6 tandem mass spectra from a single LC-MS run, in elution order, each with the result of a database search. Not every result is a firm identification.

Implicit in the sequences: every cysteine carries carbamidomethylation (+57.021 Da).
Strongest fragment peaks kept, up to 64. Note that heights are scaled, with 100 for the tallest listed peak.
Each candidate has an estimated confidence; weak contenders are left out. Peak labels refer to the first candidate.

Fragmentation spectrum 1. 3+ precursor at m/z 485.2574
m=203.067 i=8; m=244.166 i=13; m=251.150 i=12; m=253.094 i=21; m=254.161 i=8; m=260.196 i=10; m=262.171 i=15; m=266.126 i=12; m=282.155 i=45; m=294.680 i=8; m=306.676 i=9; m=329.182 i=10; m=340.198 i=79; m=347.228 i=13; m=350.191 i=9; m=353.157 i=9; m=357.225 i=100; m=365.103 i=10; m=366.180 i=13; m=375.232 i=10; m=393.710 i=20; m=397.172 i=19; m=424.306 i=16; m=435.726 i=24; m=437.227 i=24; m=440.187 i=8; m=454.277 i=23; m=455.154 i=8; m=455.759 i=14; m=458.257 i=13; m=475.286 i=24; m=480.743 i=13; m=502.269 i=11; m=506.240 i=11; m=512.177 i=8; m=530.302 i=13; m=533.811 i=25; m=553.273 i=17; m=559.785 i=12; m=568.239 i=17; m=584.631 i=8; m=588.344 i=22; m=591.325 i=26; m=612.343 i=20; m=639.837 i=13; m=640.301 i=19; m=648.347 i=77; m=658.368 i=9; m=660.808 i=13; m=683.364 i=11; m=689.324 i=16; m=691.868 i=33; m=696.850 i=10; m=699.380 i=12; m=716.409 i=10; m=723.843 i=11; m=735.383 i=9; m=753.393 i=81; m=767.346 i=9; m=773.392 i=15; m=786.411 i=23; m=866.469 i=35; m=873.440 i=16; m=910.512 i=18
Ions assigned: 357.225 (y2-H2O) | 648.347 (y12++) | 691.868 (y13++) | 591.325 (y11++) | 533.811 (y10++) | 588.344 (y5) | 910.512 (y9) | 455.759 (y9++) | 639.837 (y12-NH3++) | 699.380 (y7-NH3) | 716.409 (y7) | 375.232 (y2) | 350.191 (y7-NH3++) | 294.680 (y5++)
Match: ASNDRPPGAGGVK(lac)R
Confidence: 60%
Alternative assignments: anything else, 40%
Observed mass: 1452.750 Da

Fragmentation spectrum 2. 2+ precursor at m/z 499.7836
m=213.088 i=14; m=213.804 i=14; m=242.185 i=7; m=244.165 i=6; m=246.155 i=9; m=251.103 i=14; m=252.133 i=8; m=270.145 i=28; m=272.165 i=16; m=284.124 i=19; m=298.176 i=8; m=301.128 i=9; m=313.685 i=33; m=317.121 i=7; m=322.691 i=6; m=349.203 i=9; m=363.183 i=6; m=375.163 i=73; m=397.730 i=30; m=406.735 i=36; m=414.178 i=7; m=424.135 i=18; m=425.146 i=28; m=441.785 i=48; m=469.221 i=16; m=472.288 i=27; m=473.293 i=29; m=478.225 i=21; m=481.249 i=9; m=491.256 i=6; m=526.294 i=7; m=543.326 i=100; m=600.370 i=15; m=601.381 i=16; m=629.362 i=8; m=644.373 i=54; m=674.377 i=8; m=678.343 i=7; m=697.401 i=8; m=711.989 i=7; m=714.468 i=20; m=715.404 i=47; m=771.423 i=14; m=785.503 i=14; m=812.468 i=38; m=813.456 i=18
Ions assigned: 543.326 (y4) | 644.373 (y5) | 715.404 (y6) | 812.468 (y7) | 406.735 (y7++) | 313.685 (y5-H2O++) | 397.730 (y7-H2O++) | 270.145 (int(PAT)) | 272.165 (y4++) | 349.203 (y6-H2O++) | 246.155 (y2) | 252.133 (int(PAT-H2O)) | 697.401 (y6-H2O) | 298.176 (int(PK(lac))) | 526.294 (y4-NH3) | 322.691 (y5++)
Match: VSPATPK(lac)AR
Confidence: 90%
Alternative assignments: none found
Modified residues: lactylation on K7 | Precursor mass error: -3.0 ppm | Intensity explained: 46% | From protein: Probable fibrosin-1 (FBRS, Q9HAH7) | Observed mass: 997.553 Da

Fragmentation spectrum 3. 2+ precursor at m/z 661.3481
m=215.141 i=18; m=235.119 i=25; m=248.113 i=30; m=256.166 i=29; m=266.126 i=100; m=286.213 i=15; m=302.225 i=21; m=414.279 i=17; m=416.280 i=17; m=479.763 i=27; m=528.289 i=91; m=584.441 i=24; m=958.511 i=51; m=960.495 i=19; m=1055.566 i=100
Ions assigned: 266.126 (b3) | 1055.566 (y10) | 528.289 (y10++) | 958.511 (b10) | 248.113 (b3-H2O) | 479.763 (b10++) | 235.119 (int(HP))
Match: AGHPPAVK(lac)AGGMR at M+1
Confidence: 40%
Alternative assignments: anything else, 60%
Observed mass: 1320.682 Da (M+1 peak)

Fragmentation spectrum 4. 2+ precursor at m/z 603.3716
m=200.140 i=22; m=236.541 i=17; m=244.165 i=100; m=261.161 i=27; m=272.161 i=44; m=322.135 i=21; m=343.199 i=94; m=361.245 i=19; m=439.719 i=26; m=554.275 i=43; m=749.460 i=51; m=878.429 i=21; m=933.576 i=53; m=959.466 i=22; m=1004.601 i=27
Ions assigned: 244.165 (a2) | 343.199 (b3) | 933.576 (y8) | 749.460 (y6) | 272.161 (b2) | 261.161 (int(LF)) | 1004.601 (y9) | 361.245 (y3)
Match: K(lac)AALFLQTLK at M+1
Confidence: 90%
Alternative assignments: none found
Modified residues: lactylation on K1 | Intensity explained: 71% | From protein: Splicing factor, suppressor of white-apricot homolog (SFSWAP, Q12872) | Observed mass: 1204.729 Da (M+1 peak)

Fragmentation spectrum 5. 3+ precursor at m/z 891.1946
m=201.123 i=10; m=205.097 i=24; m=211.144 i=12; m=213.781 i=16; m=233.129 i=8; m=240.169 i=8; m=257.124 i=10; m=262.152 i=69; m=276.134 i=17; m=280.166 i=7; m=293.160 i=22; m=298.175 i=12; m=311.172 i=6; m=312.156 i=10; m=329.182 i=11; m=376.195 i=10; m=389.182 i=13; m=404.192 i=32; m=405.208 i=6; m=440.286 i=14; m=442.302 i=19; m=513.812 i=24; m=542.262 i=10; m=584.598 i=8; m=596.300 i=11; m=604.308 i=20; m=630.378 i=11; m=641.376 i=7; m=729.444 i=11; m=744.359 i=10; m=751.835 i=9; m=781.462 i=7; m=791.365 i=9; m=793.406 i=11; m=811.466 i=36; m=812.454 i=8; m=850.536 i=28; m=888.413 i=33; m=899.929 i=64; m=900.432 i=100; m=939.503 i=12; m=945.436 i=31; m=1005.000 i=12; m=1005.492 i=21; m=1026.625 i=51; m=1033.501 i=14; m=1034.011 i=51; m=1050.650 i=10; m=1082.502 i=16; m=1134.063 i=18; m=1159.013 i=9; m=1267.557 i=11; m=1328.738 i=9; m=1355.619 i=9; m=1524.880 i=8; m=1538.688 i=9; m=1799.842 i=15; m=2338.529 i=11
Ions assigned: 1026.625 (y9) | 811.466 (y15++) | 513.812 (y9++) | 442.302 (y4) | 298.175 (b3) | 630.378 (y6) | 729.444 (y7) | 1050.650 (b10) | 201.123 (b2) | 1328.738 (y12) | 1524.880 (y14) | 280.166 (b3-H2O)
Match: TVPIKPLISTPPVSSQPK(lac)VSTPVVK
Confidence: 40%
Alternative assignments: anything else, 60%
Observed mass: 2670.562 Da

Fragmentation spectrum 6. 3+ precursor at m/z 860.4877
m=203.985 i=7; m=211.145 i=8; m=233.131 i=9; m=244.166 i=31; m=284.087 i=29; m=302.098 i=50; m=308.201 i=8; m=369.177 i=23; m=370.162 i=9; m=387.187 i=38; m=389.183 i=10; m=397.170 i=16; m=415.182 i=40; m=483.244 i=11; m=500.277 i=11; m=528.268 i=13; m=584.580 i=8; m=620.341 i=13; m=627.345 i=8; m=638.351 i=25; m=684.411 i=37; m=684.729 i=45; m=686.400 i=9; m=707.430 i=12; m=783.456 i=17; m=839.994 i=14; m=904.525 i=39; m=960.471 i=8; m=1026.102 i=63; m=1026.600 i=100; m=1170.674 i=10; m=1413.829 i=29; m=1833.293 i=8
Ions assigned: 1026.600 (y19++ 13C) | 1026.102 (y19++) | 302.098 (b3) | 415.182 (b4) | 387.187 (a4) | 244.166 (y2) | 1413.829 (y12) | 284.087 (b3-H2O) | 397.170 (b4-H2O) | 528.268 (b5) | 707.430 (y12++) | 686.400 (y5)
Match: EGDIIPPLTGATPPLIGHLK(lac)LEPK at M+1
Confidence: 40%
Alternative assignments: anything else, 60%
Observed mass: 2578.441 Da (M+1 peak)

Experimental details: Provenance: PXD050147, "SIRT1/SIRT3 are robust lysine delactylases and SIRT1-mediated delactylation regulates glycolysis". Species of origin: Homo sapiens. The sample: strain: HepG2; material: cells; health: hepatoblastoma; genotype: SIRT1 knockout; extract: lysine lactylation peptide enrichment (pan anti-Kla). The enzyme used for digestion was trypsin. Instrument used: Q Exactive HF. Fragmentation used: HCD.